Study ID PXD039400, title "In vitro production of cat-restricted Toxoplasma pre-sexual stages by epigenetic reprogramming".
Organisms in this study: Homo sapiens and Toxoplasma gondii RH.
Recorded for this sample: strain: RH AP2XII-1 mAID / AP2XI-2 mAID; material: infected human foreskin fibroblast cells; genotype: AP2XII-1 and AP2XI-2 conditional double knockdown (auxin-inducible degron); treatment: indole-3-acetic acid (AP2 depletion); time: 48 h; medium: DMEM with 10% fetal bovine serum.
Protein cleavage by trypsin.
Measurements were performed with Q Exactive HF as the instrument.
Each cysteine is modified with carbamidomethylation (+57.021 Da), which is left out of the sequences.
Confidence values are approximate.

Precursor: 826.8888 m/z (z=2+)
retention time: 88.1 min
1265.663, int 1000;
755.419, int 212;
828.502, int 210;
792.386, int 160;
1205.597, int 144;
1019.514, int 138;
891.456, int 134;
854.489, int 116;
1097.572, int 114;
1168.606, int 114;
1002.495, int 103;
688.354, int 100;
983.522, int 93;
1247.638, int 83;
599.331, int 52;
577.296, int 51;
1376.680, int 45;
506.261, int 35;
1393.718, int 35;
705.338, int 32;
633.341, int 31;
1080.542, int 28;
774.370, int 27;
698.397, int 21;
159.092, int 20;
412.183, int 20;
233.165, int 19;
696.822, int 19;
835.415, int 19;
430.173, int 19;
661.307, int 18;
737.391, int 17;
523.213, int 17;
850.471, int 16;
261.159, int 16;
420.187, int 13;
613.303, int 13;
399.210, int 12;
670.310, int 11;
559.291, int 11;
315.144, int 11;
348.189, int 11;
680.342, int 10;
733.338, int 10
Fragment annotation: [(261.16, "y2 +NK"), (348.19, "y3 +S"), (506.26, "y5 +GT"), (577.30, "y6 +A"), (792.39, "y8 +SQ"), (891.46, "y9 +V"), (1019.51, "y10 +Q"), (1205.60, "y11 +W"), (559.29, "y6-H2O"), (774.37, "y8-H2O"), (1002.50, "y10-NH3"), (430.17, "b4-H2O"), (159.09, "imm W")]
Putative peptide: SSSWWQVSQAGTSNK (prob. 0.99)
Modified residues: none; Monoisotopic mass: 1651.7590 Da; Precursor mass error: +2.4 ppm; Explained intensity: 26%; Residues whose order the peaks leave open: S1-W4, S8-Q9, G11-T12, N14-K15